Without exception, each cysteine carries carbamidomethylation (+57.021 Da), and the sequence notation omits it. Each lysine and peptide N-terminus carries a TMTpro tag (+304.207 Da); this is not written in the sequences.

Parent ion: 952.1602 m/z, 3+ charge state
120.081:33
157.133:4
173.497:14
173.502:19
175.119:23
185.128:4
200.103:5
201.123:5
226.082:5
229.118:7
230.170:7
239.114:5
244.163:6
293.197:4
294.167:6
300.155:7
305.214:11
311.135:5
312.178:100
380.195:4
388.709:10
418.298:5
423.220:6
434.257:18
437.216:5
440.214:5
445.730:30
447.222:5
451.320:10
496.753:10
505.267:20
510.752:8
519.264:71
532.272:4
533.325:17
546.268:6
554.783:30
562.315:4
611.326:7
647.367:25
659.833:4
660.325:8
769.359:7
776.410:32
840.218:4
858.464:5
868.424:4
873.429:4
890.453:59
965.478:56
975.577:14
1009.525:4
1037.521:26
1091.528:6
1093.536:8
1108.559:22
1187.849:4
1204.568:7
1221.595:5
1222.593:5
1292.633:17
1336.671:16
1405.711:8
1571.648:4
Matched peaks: y1 +R 175.119; y2 +H 312.178; y6 769.359; y7 +V 868.424; y8 +P 965.478; y9 +Q 1093.536; y10 +Q 1221.595; y11 +A 1292.633; y12 +I 1405.711; b1 +E 434.257; b2 +V 533.325; b3 +N 647.367; b4 +E 776.410; b5 +N 890.453; b6 +F 1037.521; b7 +A 1108.559; b9 +ID 1336.671; y2-H2O 294.167; y10-NH3 1204.568; b5-NH3 873.429; b7-NH3 1091.528; a6 1009.525; AI-CO internal 157.133; AI internal 185.128; AQ internal 200.103; ID-CO internal 201.123; ID internal 229.118; AID internal 300.155; PVNE internal 440.214; FAID internal 447.222; imm(F) 120.081; tag ion 305.214; y10 M+1 1222.593
Best candidate: EVNENFAIDLIAQQPVNEVDHR (confident)
Mods: only the fixed ones; Elemental formula: C118[13C]7H197N33[15N]2O41; Theoretical neutral mass: 2853.4582 Da; Error: +0.2 ppm; Matched intensity: 63%; Bonds covered: 17 of 21; From protein: NADH dehydrogenase [ubiquinone] iron-sulfur protein 6, mitochondrial (Ndufs6, M0RAX2); Order not fixed by the main ion series: I8-D9, N17-D20

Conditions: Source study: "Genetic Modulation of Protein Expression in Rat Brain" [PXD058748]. Derived from Rattus norvegicus. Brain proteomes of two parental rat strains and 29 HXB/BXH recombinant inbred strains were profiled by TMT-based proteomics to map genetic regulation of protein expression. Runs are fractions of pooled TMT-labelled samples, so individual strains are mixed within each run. Recorded for this sample: material: whole brain. Enzyme: trypsin. Measured on Orbitrap Fusion (HCD).